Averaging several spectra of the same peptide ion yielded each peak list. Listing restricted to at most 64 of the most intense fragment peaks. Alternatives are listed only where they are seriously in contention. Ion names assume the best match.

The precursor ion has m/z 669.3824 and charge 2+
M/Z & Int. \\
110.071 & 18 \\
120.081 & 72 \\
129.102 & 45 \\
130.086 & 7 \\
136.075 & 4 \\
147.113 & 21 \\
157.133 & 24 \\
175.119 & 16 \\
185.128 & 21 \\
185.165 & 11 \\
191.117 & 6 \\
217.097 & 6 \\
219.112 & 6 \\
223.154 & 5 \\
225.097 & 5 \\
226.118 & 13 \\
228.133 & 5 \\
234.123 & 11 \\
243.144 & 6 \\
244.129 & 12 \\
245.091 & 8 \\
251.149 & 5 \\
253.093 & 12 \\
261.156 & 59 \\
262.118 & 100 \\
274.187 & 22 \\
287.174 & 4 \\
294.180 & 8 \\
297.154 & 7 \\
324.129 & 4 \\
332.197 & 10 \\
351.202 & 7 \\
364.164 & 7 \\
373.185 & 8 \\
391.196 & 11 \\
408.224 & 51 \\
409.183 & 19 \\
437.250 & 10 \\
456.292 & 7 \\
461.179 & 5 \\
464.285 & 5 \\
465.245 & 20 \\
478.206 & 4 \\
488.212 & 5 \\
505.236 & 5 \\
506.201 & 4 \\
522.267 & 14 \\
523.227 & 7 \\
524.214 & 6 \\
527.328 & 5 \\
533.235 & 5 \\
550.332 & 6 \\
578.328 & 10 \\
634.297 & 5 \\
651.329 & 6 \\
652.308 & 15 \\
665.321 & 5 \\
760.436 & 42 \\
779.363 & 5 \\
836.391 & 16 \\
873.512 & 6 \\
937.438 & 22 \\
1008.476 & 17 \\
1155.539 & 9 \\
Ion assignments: [(147.113, "y1 +K"), (294.180, "y2 +F"), (351.202, "y3 +G"), (464.285, "y4 +I"), (332.197, "y6^2 +AQ"), (760.436, "y7 +P"), (873.512, "y8 +I"), (465.245, "b4"), (578.328, "b5 +I"), (129.102, "y1-H2O"), (130.086, "y1-NH3"), (185.165, "a2"), (437.250, "a4"), (550.332, "a5"), (297.154, "PAQ internal"), (110.071, "immonium H"), (120.081, "immonium F")]
Interpretation: VIDHIPAQIGFK
Estimated probability: 0.99
Modifications: none
Bond coverage: 7 of 11
Taxon: Escherichia coli
Residues the ladder does not order: V1-H4, A7-Q8

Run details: Taxonomy: Escherichia coli. Fragmentation was done with HCD.